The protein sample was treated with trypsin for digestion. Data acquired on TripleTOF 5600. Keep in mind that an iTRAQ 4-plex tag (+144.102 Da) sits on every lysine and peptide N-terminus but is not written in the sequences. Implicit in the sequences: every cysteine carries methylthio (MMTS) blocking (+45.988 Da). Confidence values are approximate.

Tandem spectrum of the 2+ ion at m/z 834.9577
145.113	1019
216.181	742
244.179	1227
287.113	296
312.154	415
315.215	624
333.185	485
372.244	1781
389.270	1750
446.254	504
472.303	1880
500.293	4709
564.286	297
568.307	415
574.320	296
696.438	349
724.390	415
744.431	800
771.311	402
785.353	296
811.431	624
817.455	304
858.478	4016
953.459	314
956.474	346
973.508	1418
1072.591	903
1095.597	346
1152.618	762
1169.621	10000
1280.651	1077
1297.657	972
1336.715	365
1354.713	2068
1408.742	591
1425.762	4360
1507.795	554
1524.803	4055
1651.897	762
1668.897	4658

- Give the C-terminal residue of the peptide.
  R = arginine.

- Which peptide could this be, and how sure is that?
  1. VAGQPVDNGLQLASR (confident)

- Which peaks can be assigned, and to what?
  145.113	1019 unassigned
216.181	742 a1
244.179	1227 b1
287.113	296 unassigned
312.154	415 PVD internal
315.215	624 b2
333.185	485 y3
372.244	1781 unassigned
389.270	1750 unassigned
446.254	504 unassigned
472.303	1880 unassigned
500.293	4709 b4
564.286	297 unassigned
568.307	415 unassigned
574.320	296 y5
696.438	349 unassigned
724.390	415 unassigned
744.431	800 y7
771.311	402 unassigned
785.353	296 unassigned
811.431	624 b7
817.455	304 unassigned
858.478	4016 y8
953.459	314 unassigned
956.474	346 y9-NH3
973.508	1418 y9
1072.591	903 y10
1095.597	346 b10
1152.618	762 y11-NH3
1169.621	10000 y11
1280.651	1077 y12-NH3
1297.657	972 unassigned
1336.715	365 b12
1354.713	2068 y13
1408.742	591 y14-NH3
1425.762	4360 y14
1507.795	554 unassigned
1524.803	4055 unassigned
1651.897	762 unassigned
1668.897	4658 unassigned

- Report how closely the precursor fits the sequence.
  Against the calculated m/z of 834.9611, the error is -4.1 ppm.